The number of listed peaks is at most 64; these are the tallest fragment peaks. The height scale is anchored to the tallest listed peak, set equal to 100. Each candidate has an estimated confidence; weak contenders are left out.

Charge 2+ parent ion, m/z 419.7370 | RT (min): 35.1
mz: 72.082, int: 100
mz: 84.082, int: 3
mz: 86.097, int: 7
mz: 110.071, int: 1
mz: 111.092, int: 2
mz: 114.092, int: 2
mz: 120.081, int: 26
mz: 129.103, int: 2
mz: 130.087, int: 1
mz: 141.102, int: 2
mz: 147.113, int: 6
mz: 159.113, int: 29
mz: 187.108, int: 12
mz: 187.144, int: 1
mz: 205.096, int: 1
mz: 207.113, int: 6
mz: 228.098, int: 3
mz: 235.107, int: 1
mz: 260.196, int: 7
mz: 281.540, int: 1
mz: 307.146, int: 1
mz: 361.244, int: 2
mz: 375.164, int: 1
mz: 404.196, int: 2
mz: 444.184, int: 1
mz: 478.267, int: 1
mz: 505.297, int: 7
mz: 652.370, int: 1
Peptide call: VSFGSTIK
Confidence: firm
Mods: none
Chemical formula: C38H63N9O12
Monoisotopic mass: 837.4596 Da
Precursor mass error: -0.2 ppm
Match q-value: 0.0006
Protein: Transcription elongation factor GreA (greA, P64275)
Organism: Helicobacter pylori
Precursor neutral mass: 837.459 Da
Order not shown by the fragments: V1-S2, G4-S5
Assignments: 147.11: y1, 260.20: y2, 361.24: y3, 505.30: y5, 652.37: y6, 187.11: b2, 129.10: y1-H2O, 130.09: y1-NH3, 159.11: a2, 205.10: internal FG, 207.11: internal SF-CO, 235.11: internal SF, 72.08: imm V, 84.08: imm K-NH3, 86.10: imm L/I, 120.08: imm F

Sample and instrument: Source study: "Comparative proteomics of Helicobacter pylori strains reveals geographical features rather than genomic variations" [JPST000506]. Sample details: organism: Helicobacter pylori. Proteolysis: trypsin.